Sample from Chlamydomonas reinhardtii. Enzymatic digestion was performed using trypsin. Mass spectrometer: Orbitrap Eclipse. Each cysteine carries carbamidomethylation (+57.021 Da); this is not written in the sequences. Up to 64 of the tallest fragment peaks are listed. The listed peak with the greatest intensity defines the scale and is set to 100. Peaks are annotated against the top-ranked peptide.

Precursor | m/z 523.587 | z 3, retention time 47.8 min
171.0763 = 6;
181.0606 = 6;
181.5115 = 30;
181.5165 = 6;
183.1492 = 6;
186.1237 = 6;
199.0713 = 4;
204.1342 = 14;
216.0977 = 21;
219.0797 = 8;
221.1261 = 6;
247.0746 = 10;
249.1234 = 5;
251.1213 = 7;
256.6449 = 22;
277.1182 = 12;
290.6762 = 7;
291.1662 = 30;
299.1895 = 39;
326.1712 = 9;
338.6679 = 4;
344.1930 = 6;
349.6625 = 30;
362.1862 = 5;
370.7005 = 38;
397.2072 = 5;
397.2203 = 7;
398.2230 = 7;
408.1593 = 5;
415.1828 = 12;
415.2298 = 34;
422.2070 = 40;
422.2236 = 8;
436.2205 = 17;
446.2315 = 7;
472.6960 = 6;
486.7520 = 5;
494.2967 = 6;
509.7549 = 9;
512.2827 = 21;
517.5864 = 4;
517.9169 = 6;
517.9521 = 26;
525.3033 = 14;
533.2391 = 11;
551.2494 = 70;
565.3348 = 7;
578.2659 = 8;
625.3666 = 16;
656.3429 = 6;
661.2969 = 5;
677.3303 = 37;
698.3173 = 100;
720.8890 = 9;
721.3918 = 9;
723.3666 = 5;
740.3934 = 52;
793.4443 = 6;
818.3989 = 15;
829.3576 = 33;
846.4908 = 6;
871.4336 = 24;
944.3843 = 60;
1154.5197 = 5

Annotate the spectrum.
204.1342	y2 +GK
291.1662	y3 +S
422.2070	y4 +M
551.2494	y5 +E
698.3173	y6 +F
349.6625	y6 2+
829.3576	y7 +M
415.1828	y7 2+
944.3843	y8 +D
472.6960	y8 2+
1154.5197	y10 +PI
677.3303	y12 2+ +KA
216.0977	b2 +SQ
344.1930	b3 +K
415.2298	b4 +A
512.2827	b5 +P
256.6449	b5 2+
625.3666	b6 +I
740.3934	b7 +D
370.7005	b7 2+
871.4336	b8 +M
436.2205	b8 2+
509.7549	b9 2+ +F
186.1237	y2-H2O
533.2391	y5-H2O
199.0713	b2-NH3
397.2203	b4-H2O
723.3666	b7-NH3
362.1862	b7-NH3 2+
517.5864	parent-H2O 3+
219.0797	internal-MS
247.0746	internal-DM
249.1234	internal-FE-CO
277.1182	internal-FE
326.1712	internal-PID
397.2072	internal-APID
408.1593	internal-MFE
517.9169	parent-H2O 3+ isotope

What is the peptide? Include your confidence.
SQKAPIDMFEMSGK
Assignment confidence: 0.99

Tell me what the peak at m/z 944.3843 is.
m/z 944.3843 is assigned as y8, that is, the last 8 residues (DMFEMSGK), charge 1+.